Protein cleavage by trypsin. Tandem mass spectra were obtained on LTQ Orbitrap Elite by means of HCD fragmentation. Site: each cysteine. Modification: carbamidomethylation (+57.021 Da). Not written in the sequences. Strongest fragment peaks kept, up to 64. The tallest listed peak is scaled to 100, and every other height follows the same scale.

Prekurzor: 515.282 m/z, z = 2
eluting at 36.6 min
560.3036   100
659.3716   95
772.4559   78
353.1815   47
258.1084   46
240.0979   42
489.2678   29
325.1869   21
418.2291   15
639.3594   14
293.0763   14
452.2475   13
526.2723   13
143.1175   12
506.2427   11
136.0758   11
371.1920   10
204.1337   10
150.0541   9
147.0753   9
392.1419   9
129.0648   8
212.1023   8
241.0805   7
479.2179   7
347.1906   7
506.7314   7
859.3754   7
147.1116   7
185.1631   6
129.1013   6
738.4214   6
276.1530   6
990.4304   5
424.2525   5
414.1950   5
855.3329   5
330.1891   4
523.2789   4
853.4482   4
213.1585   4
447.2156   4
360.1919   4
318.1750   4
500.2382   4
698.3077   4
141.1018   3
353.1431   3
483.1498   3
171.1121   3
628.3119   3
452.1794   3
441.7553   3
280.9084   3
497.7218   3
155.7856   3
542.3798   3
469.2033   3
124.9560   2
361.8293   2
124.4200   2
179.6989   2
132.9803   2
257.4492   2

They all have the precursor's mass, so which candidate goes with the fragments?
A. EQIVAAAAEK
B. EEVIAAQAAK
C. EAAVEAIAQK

A, which is EQIVAAAAEK. b and y ions with a match: 11 for A, 1 for B and 5 for C.

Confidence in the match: high
Assigned peaks:
129.10 → y1-H2O
143.12 → int VA-CO
147.11 → y1
171.11 → int VA
185.16 → int IV-CO
213.16 → int IV
240.10 → b2-H2O
241.08 → b2-NH3
258.11 → b2
276.15 → y2
330.19 → y7 2+
347.19 → y3
353.18 → b3-H2O
371.19 → b3
418.23 → y4
441.76 → y9-H2O 2+
452.25 → b4-H2O
489.27 → y5
560.30 → y6
659.37 → y7
772.46 → y8